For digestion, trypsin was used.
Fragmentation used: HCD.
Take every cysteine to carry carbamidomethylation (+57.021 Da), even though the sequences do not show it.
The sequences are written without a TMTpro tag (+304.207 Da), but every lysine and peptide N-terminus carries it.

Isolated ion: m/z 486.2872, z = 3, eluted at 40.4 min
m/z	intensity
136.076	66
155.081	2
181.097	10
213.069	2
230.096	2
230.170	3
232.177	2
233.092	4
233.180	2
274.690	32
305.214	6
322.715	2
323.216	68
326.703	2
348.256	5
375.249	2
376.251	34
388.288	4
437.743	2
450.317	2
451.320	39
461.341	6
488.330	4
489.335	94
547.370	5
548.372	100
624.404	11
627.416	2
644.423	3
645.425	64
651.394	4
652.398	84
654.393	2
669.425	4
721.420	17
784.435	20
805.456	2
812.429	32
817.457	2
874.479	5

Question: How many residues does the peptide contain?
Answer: 7 residues in total.

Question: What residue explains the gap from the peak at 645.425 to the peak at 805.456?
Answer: The match is cysteine (C) with carbamidomethylation: gap 160.031, residue mass 160.031.

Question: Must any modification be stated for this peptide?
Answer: No modification to report.

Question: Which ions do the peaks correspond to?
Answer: imm Y = 136.076; y2 2+ = 274.690; cleaved tag = 305.214; y3 2+ = 323.216; a1 = 348.256; b1 = 376.251; y1 = 451.320; a2 = 461.341; b2 = 489.335; y2 = 548.372; a3 = 624.404; y3-H2O = 627.416; y3 = 645.425; b3 = 652.398; a4 = 784.435; y4 = 805.456; b4 = 812.429

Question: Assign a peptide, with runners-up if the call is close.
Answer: AIYCPPK [0.99]

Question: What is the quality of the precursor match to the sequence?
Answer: The calculated value is m/z 486.2874, and the resulting error is -0.5 ppm.

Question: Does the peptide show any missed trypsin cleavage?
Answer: No, none.

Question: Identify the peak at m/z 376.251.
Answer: m/z: 376.251 | Ion: b1 | Description: the first residue (A), charge 1+

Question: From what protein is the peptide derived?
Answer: 26S proteasome non-ATPase regulatory subunit 11 (Psmd11, Q8BG32), residues 199 to 205.